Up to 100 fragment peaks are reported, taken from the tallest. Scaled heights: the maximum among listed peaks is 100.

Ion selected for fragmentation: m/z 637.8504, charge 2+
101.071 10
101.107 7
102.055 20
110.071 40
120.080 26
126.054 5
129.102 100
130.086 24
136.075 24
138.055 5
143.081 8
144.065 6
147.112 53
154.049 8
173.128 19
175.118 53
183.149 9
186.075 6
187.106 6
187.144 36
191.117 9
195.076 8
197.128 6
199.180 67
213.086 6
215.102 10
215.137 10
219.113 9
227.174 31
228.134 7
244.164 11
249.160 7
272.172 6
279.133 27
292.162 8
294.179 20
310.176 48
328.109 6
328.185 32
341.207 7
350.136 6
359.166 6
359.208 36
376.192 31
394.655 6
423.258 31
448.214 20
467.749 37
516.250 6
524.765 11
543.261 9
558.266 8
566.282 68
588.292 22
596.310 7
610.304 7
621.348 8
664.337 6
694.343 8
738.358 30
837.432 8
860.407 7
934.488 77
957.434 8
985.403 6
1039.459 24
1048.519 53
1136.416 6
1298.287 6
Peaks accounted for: y8 = 934.488, a2 = 199.180, y1 = 175.118, y9 = 1048.519, H immonium = 110.071, y8^2+ = 467.749, y3 = 359.208, b2 = 227.174, y6 = 738.358, y9^2+ = 524.765, Q immonium = 101.071, y7 = 837.432, y5 = 610.304, y2 = 272.172, y9-17^2+ = 516.250
Peptide matches:
1. LINPVQNHSPR (99%)
Precursor mass error: -2.3 ppm | Intensity explained: 35% | Bonds covered: 8 of 10 | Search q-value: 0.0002 | Organism: Mytilus edulis | Precursor neutral mass: 1273.686 Da | Order not shown by the fragments: N7-H8

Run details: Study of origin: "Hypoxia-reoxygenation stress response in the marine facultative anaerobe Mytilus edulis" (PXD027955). Source organism: Mytilus edulis. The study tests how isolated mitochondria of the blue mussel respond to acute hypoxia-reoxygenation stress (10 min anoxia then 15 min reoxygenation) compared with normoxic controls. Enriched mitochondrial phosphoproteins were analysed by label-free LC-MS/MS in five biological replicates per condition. The sample was digested using trypsin. MS used: Q Exactive.